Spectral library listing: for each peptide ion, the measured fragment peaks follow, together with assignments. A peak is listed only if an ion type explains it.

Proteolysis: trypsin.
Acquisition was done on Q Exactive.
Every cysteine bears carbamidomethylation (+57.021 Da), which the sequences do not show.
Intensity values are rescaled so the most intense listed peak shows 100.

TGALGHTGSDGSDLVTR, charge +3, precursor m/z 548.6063
110.072   74 <imm. H>
112.088   3 <imm. R-NH3>
131.082   42 <a2>
141.067   3 <b2-H2O>
158.093   6 <y1-NH3>
159.077   100 <b2>
167.093   20 <internal GH-CO>
175.120   38 <y1>
195.088   47 <internal GH>
201.124   11 <internal VT>
221.104   7 <internal HT-H2O>
229.119   3 <internal DL>
230.114   27 <b3>
239.114   9 <internal HT>
259.141   15 <y2-NH3>
276.167   23 <y2>
278.126   5 <internal GHT-H2O>
296.136   12 <internal GHT>
308.173   10 <internal LGH>
358.209   4 <y3-NH3>
375.236   41 <y3>
488.321   68 <y4>
509.282   4 <a6>
519.267   10 <b6-H2O>
537.282   7 <b6>
603.346   20 <y5>
690.374   11 <y6>
747.401   38 <y7>
862.422   16 <y8>
949.455   12 <y9>
988.464   3 <y10-H2O>
1006.480   53 <y10>
1089.514   10 <y11-H2O>
1107.533   55 <y11>
1226.576   36 <y12-H2O>
1244.586   15 <y12>
1283.605   20 <y13-H2O>
1524.744   7 <y16-H2O>
How sure: 99%

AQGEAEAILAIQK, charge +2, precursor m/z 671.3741
101.071   24 <imm. Q>
102.056   22 <imm. E>
129.102   34 <y1-H2O>
130.087   12 <y1-NH3>
147.113   20 <y1>
157.134   16 <internal AI-CO>
159.077   10 <internal GE-CO>
169.061   9 <internal GE-H2O>
172.109   10 <a2>
173.093   10 <internal EA-CO>
183.077   100 <b2-NH3>
185.129   23 <internal AI>
186.088   10 <internal QG>
187.072   23 <internal GE>
200.104   93 <b2>
201.088   48 <internal EA>
240.098   11 <b3-NH3>
242.150   21 <internal IQ>
257.124   46 <b3>
257.161   30 <y2-H2O>
258.109   26 <internal GEA>
258.145   56 <y2-NH3>
272.125   35 <internal AEA>
275.172   41 <y2>
298.213   30 <internal AIL>
313.188   8 <internal AIQ>
314.170   13 <internal EAI>
369.141   27 <b4-NH3>
369.251   27 <internal AILA>
385.209   28 <internal AEAI>
388.256   39 <y3>
440.177   10 <b5-NH3>
459.294   59 <y4>
569.224   15 <b6-NH3>
572.378   46 <y5>
685.468   15 <y6>
756.503   27 <y7>
885.539   16 <y8>
956.573   18 <y9>
1142.649   18 <y11>
How sure: 99%

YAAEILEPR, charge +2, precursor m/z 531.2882
136.076   100 <imm. Y>
175.120   10 <y1>
201.088   4 <internal AE>
207.113   53 <a2>
235.108   37 <b2>
255.146   13 <y2-NH3>
272.125   5 <internal AAE>
272.173   63 <y2>
514.302   11 <y4>
627.381   16 <y5>
827.466   21 <y7>
898.506   7 <y8>
How sure: 99%

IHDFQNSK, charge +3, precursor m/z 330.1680
101.072   6 <imm. Q>
101.108   3 <imm. K>
110.072   100 <imm. H>
120.081   83 <imm. F>
129.103   56 <y1-H2O>
130.087   27 <y1-NH3>
147.113   33 <y1>
174.087   3 <internal NS-CO>
202.083   4 <internal NS>
216.135   9 <y2-H2O>
223.156   8 <a2>
225.098   8 <internal HD-CO>
234.146   24 <y2>
251.151   53 <b2>
253.094   46 <internal HD>
338.183   6 <a3>
348.166   5 <b3-H2O>
348.189   5 <y3>
366.178   59 <b3>
459.222   19 <y4-NH3>
485.251   21 <a4>
513.249   7 <b4>
How sure: 99%